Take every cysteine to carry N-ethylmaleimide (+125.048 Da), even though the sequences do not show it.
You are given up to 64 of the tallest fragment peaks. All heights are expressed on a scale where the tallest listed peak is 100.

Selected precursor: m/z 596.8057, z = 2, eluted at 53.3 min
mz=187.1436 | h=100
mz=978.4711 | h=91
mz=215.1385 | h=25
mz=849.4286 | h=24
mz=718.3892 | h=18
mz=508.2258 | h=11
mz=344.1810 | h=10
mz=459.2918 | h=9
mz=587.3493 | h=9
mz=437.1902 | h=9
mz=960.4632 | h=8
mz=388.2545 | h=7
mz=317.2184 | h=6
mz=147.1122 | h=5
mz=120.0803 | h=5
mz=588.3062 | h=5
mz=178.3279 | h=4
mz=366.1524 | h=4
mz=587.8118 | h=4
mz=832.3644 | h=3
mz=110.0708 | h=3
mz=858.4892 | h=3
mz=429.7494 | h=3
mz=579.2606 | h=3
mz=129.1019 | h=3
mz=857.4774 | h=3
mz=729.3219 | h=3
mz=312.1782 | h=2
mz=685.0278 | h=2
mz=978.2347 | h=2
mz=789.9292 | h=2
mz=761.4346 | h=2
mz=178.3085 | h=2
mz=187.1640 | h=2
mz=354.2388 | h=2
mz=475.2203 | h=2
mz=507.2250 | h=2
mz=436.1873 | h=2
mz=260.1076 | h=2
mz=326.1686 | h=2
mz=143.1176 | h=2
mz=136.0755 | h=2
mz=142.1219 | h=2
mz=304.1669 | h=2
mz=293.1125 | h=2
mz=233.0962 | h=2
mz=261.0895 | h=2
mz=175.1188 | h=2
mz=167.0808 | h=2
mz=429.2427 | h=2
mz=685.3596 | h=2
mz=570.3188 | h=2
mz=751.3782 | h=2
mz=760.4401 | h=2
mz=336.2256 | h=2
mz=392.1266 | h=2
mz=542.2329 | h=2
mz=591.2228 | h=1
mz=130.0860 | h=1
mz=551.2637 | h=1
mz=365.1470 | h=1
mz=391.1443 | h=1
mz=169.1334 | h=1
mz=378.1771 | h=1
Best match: TIEMMQAAGIK, 0.99
Mods: none | Precursor mass error: -1.9 ppm | Observed mass: 1191.597 Da
Interpreted peaks: 129.1019 = y1-H2O | 130.0860 = y1-NH3 | 147.1122 = y1 | 187.1436 = a2 | 215.1385 = b2 | 233.0962 = internal-EM-CO | 260.1076 = internal-MQ | 261.0895 = internal-EM | 317.2184 = y3 | 326.1686 = b3-H2O | 344.1810 = b3 | 388.2545 = y4 | 391.1443 = internal-MMQ | 392.1266 = internal-EMM | 459.2918 = y5 | 475.2203 = b4 | 570.3188 = y6-NH3 | 587.3493 = y6 | 718.3892 = y7 | 849.4286 = y8 | 960.4632 = y9-H2O | 978.4711 = y9

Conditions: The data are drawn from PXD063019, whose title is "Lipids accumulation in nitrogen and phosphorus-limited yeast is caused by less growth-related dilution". The study covers Yarrowia lipolytica and Rhodotorula toruloides. The sample: strain: IFO0880; material: cells; method: label-free data-dependent acquisition, Orbitrap Fusion Lumos. Digestion was done with trypsin. For these spectra the fragmentation method was HCD.